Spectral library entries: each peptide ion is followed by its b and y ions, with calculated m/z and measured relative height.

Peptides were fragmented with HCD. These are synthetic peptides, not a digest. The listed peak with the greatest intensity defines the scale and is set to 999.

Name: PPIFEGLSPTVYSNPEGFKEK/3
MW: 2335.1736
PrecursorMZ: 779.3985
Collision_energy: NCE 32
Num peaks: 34
147.113 60 y1+
195.113 20 b2+
276.155 70 y2+
308.197 160 b3+
404.250 150 y3+
417.721 250 y7++
455.265 130 b4+
474.743 40 y8++
518.259 40 y9++
551.319 60 y4+
584.308 170 b5+
599.791 70 y10++
608.340 290 y5+
641.329 130 b6+
649.325 30 y11++
737.383 110 y6+
748.375 50 y13++
754.413 420 b7+
791.891 20 y14++
834.436 999 y7+
841.445 809 b8+
938.498 20 b9+
948.479 250 y8+
1014.999 20 y18++
1035.510 500 y9+
1039.546 400 b10+
1138.614 280 b11+
1198.574 410 y10+
1297.642 80 y11+
1301.678 20 b12+
1388.710 10 b13+
1398.690 40 y12+
1495.743 40 y13+
1502.753 20 b14+

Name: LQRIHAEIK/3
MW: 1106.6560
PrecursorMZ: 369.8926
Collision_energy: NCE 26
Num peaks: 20
147.113 340 y1+
199.629 30 b3++
242.150 30 b2+
260.197 480 y2+
299.171 70 y5++
324.701 390 b5++
360.219 360 b6++
389.239 60 y3+
398.251 170 b3+
424.741 999 b7++
433.764 220 y7++
460.277 300 y4+
481.283 110 b8++
497.793 799 y8++
511.335 80 b4+
597.336 80 y5+
648.394 100 b5+
710.420 20 y6+
719.431 40 b6+
848.474 210 b7+

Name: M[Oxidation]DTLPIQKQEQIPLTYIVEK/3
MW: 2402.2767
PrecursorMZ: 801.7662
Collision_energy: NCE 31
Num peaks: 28
147.113 80 y1+
263.070 569 b2+
276.155 80 y2+
364.117 440 b3+
375.224 140 y3+
477.201 120 b4+
481.781 220 y8++
488.308 80 y4+
536.279 10 b9++
600.800 60 b10++
651.371 70 y5+
664.829 90 b11++
721.371 40 b12++
752.419 170 y6+
794.951 70 y13++
815.397 20 b7+
858.980 40 y14++
865.503 70 y7+
962.556 999 y8+
964.049 500 y16++
1020.591 70 y17++
1071.115 50 y18++
1200.593 50 b10+
1203.698 50 y10+
1328.651 30 b11+
1332.741 50 y11+
1441.736 20 b12+
1460.800 50 y12+

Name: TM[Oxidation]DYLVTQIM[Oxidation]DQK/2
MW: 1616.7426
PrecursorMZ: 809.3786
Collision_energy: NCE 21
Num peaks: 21
147.113 40 y1+
249.090 180 b2+
275.171 50 y2+
364.117 170 b3+
390.198 130 y3+
440.216 140 y7++
527.181 250 b4+
537.234 170 y4+
640.265 310 b5+
650.318 220 y5+
739.333 490 b6+
778.376 180 y6+
840.381 70 b7+
879.424 999 y7+
968.439 120 b8+
978.492 519 y8+
1081.523 140 b9+
1091.577 460 y9+
1254.640 130 y10+
1343.586 70 b11+
1369.667 210 y11+

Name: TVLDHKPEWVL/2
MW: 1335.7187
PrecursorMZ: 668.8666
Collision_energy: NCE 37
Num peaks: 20
132.102 100 y1+
201.123 999 b2+
231.170 160 y2+
314.207 30 b3+
417.250 30 y3+
429.234 40 b4+
454.753 30 y7++
553.785 100 b9++
566.293 210 b5+
568.809 30 y9++
603.319 80 b10++
643.345 210 y5+
694.388 270 b6+
771.440 150 y6+
791.441 30 b7+
908.499 100 y7+
920.484 130 b8+
1023.526 80 y8+
1106.563 90 b9+
1136.610 80 y9+

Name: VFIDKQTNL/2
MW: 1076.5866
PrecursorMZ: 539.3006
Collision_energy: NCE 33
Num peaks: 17
132.102 170 y1+
246.145 100 y2+
247.144 999 b2+
302.179 30 b5++
347.193 30 y3+
359.690 280 y6++
360.228 30 b3+
416.732 10 b7++
473.753 150 b8++
475.251 170 y4+
603.346 290 y5+
718.373 679 y6+
731.409 140 b6+
831.457 949 y7+
832.456 410 b7+
946.499 50 b8+
978.525 230 y8+

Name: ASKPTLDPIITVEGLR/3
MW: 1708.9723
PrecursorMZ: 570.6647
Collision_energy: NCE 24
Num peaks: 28
159.076 10 b2+
175.119 20 y1+
287.171 60 b3+
288.203 20 y2+
337.695 60 y6++
345.224 190 y3+
357.195 50 b7++
394.237 160 y7++
405.721 490 b8++
462.263 120 b9++
474.267 500 y4+
499.306 200 y9++
518.805 80 b10++
556.819 10 y10++
569.329 100 b11++
573.336 400 y5+
598.356 60 b6+
674.383 999 y6+
712.411 20 y13++
713.383 400 b7+
776.459 10 y14++
787.467 779 y7+
810.436 160 b8+
900.551 40 y8+
923.520 529 b9+
997.604 30 y9+
1036.604 70 b10+
1137.651 20 b11+

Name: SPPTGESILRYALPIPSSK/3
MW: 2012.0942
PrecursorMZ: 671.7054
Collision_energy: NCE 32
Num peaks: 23
147.113 60 y1+
185.092 380 b2+
234.145 150 y2+
282.145 30 b3+
321.177 60 y3+
383.193 20 b4+
418.230 999 y4+
531.314 20 y5+
628.366 220 y6+
636.833 10 b12++
693.375 20 b13++
722.930 50 y13++
741.451 60 y7+
741.901 10 b14++
787.451 20 y14++
815.962 130 y15++
846.970 10 b16++
866.486 190 y16++
915.012 819 y17++
975.551 20 y9+
1131.652 10 y10+
1244.736 10 y11+
1595.879 20 b15+

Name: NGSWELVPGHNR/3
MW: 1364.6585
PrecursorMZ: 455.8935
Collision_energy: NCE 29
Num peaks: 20
172.072 70 b2+
175.119 30 y1+
213.614 30 y3++
259.104 30 b3+
289.162 20 y2+
290.651 549 y5++
340.185 60 y6++
396.727 10 y7++
426.221 30 y3+
461.249 30 y8++
483.242 100 y4+
554.288 30 y9++
574.226 40 b5+
580.295 999 y5+
597.804 10 y10++
626.315 20 y11++
679.363 70 y6+
687.310 30 b6+
792.448 70 y7+
921.490 30 y8+

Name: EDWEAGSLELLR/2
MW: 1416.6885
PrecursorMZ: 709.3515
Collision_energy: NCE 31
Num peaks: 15
175.119 100 y1+
245.077 120 b2+
288.203 60 y2+
401.287 90 y3+
431.156 130 b3+
530.330 100 y4+
560.199 70 b4+
587.317 20 y10++
631.236 30 b5+
643.414 120 y5+
730.446 160 y6+
787.467 869 y7+
858.504 999 y8+
987.547 450 y9+
1173.626 70 y10+

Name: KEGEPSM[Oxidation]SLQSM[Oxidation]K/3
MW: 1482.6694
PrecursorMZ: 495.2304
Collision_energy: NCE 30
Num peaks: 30
147.113 140 y1+
255.123 30 y4++
258.145 80 b2+
271.134 40 b5++
294.148 160 y2+
311.665 70 y5++
314.650 60 b6++
315.166 30 b3+
355.181 30 y6++
381.180 579 y3+
388.168 100 b7++
428.699 90 y7++
431.684 120 b8++
444.209 959 b4+
472.215 10 y8++
488.226 40 b9++
509.239 839 y4+
520.741 170 y9++
541.262 110 b5+
552.255 20 b10++
595.772 10 b11++
622.323 380 y5+
628.294 509 b6+
709.355 999 y6+
775.329 180 b7+
856.390 150 y7+
862.361 340 b8+
943.422 40 y8+
975.445 50 b9+
1040.475 20 y9+

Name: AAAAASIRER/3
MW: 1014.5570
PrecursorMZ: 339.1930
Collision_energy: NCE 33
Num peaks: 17
143.081 999 b2+
175.119 470 y1+
214.119 170 b3+
285.156 10 b4+
287.177 30 y4++
304.162 100 y2+
330.693 90 y5++
366.212 270 y6++
401.730 579 y7++
437.249 939 y8++
460.263 30 y3+
472.767 340 y9++
556.309 180 b7+
573.347 20 y4+
660.379 100 y5+
731.416 110 y6+
802.453 40 y7+

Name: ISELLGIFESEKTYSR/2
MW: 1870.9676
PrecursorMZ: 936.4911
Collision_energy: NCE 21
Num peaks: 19
330.166 120 b3+
425.214 110 y3+
443.250 320 b4+
526.262 200 y4+
556.334 250 b5+
613.356 240 b6+
654.357 290 y5+
658.828 190 y11++
715.370 140 y12++
726.440 310 b7+
771.912 290 y13++
836.433 260 y14++
870.432 270 y7+
879.949 100 y15++
999.474 320 y8+
1146.543 999 y9+
1259.627 130 y10+
1316.648 819 y11+
1429.732 230 y12+

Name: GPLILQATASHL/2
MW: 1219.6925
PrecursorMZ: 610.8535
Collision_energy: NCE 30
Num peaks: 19
132.102 20 y1+
155.081 480 b2+
268.166 999 b3+
269.161 290 y2+
356.193 170 y3+
381.250 370 b4+
420.732 10 y8++
427.230 120 y4+
494.334 120 b5+
528.278 190 y5+
545.306 10 b11++
582.343 40 y11++
599.315 330 y6+
622.392 30 b6+
693.429 20 b7+
727.373 350 y7+
840.457 849 y8+
953.541 290 y9+
1066.625 80 y10+